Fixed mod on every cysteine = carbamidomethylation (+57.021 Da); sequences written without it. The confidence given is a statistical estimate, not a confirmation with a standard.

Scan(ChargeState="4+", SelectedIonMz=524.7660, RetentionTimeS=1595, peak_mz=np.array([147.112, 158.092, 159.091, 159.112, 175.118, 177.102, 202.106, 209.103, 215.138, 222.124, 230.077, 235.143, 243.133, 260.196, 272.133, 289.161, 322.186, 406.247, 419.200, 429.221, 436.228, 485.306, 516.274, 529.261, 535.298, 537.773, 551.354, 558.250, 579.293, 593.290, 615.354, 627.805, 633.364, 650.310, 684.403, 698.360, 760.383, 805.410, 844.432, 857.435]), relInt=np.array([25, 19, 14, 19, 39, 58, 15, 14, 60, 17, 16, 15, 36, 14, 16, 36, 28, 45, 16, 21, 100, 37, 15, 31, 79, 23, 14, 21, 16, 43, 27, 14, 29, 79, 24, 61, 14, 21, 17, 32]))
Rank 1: IAHAQAVHNDQNVYVFGGR
Chance of being right: 99%
Could also be: none found
Theoretical neutral mass: 2095.0348 Da; Error: +0.1 ppm; Explained intensity: 47%; Taxon: Phaeodactylum tricornutum; Measured neutral mass: 2095.035 Da; Order not shown by the fragments: I1-H3, A4-D10
Peak identities: y1-NH3 at 158.092 | y1 at 175.118 | internal AH at 209.103 | internal ND at 230.077 | y3-NH3 at 272.133 | y3 at 289.161 | b3 at 322.186 | y4-NH3 at 419.200 | y4 at 436.228 | b10(2+) at 529.261 | y5 at 535.298 | b11(2+) at 593.290 | b12(2+) at 650.310 | y6 at 698.360

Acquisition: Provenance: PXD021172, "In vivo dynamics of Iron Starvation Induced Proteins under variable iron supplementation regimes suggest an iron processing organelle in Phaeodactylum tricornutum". The biological source of the sample is Phaeodactylum tricornutum. Peptides were produced with trypsin as the protease. The measurements were made on Q Exactive Plus.